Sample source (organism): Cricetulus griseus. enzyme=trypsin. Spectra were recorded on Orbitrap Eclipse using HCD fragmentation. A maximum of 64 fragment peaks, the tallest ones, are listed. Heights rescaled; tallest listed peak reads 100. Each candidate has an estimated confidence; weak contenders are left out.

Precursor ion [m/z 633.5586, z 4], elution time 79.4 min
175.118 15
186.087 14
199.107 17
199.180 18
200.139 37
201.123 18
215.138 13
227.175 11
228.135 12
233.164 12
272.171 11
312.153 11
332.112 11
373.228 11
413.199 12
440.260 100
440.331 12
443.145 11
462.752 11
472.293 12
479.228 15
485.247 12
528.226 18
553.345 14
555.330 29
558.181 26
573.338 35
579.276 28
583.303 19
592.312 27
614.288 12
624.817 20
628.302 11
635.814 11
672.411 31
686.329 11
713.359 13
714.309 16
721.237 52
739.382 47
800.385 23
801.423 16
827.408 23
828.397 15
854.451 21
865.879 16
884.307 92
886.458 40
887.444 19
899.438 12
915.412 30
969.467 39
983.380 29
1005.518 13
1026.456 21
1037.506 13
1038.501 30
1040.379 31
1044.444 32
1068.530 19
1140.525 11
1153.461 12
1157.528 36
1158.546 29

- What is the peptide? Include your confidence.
  1. KMLVTVEEDDTILEDSVENHSK: 99%

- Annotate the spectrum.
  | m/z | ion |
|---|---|
| 228.135 | b4-NH3(2+) |
| 373.228 | b3 |
| 472.293 | b4 |
| 485.247 | y4 |
| 555.330 | b5-H2O |
| 573.338 | b5 |
| 579.276 | y10(2+) |
| 614.288 | y5 |
| 635.814 | y11(2+) |
| 672.411 | b6 |
| 686.329 | y12(2+) |
| 713.359 | y6 |
| 800.385 | y7 |
| 865.879 | y15(2+) |
| 915.412 | y8 |
| 1026.456 | y9-H2O |
| 1044.444 | y9 |
| 1140.525 | y10-NH3 |
| 1157.528 | y10 |

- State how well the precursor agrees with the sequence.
  The mass error is -2.2 ppm, as the calculated m/z is 633.5600.